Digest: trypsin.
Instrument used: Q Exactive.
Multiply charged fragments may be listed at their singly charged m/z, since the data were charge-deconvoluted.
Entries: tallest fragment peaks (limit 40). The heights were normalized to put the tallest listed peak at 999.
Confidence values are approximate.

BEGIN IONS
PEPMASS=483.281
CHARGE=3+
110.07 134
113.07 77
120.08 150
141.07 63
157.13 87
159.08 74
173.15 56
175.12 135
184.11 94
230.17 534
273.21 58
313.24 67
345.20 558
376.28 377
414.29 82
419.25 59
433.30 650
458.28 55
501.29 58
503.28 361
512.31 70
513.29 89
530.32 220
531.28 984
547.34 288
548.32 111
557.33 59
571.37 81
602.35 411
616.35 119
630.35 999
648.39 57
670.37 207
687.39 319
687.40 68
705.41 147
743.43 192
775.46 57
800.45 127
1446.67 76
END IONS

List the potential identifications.
1. [TMT6plex]-DWVLGTNGK[TMT6plex] 99%

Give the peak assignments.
{"630.35": "b3", "531.28": "b2", "433.30": "y2", "345.20": "b1", "230.17": "whole tag", "602.35": "a3", "376.28": "y1", "503.28": "a2", "547.34": "y3", "530.32": "y3-NH3", "743.43": "b4", "705.41": "y5", "800.45": "b5", "159.08": "int(GT)", "687.40": "y5-H2O", "141.07": "int(GT-H2O)", "648.39": "y4"}

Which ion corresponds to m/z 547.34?
Identity of m/z 547.34: y3 - the last 3 residues (NGK), charge 1+.

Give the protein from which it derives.
Malate dehydrogenase (mdh, Q0K8F5), residues 253 to 261.

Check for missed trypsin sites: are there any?
Count: 0.

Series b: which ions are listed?
b1, b2, b3, b4 and b5.